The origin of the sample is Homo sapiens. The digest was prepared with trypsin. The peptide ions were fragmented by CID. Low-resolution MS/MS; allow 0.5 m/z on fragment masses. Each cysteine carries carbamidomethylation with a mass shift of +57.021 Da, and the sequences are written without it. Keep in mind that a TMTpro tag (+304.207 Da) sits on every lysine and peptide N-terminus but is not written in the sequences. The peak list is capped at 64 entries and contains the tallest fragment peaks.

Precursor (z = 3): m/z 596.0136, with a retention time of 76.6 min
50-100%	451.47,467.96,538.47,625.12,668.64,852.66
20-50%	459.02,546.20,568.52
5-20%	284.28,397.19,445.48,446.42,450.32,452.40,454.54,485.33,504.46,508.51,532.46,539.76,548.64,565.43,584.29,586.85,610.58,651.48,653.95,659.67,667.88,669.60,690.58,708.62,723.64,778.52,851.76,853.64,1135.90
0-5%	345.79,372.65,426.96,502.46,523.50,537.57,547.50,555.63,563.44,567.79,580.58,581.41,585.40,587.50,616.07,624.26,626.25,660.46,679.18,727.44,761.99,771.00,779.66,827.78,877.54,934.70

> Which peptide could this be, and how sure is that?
{"SAFLEPEGLSK": "secure"}

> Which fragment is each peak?
| m/z | ion |
|---|---|
| 426.96 | b5²⁺ |
| 445.48 | b2-H2O |
| 451.47 | y1 |
| 452.40 | y1 M+1 |
| 459.02 | y6-H2O²⁺ |
| 467.96 | y6²⁺ |
| 532.46 | y7²⁺ |
| 538.47 | y2 |
| 539.76 | b7²⁺ |
| 568.52 | b8²⁺ |
| 610.58 | b3 |
| 625.12 | b9²⁺ |
| 651.48 | y3 |
| 659.67 | b10-H2O²⁺ |
| 668.64 | b10²⁺ |
| 690.58 | y4-H2O |
| 708.62 | y4 |
| 723.64 | b4 |
| 852.66 | b5 |
| 853.64 | b5 M+1 |
| 934.70 | y6 |

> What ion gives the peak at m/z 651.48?
The m/z 651.48 peak is y3, meaning the last 3 residues (LSK), charge 1+.

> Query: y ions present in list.
y1, y2, y3, y4, y6 and y7.

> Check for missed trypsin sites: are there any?
None were missed.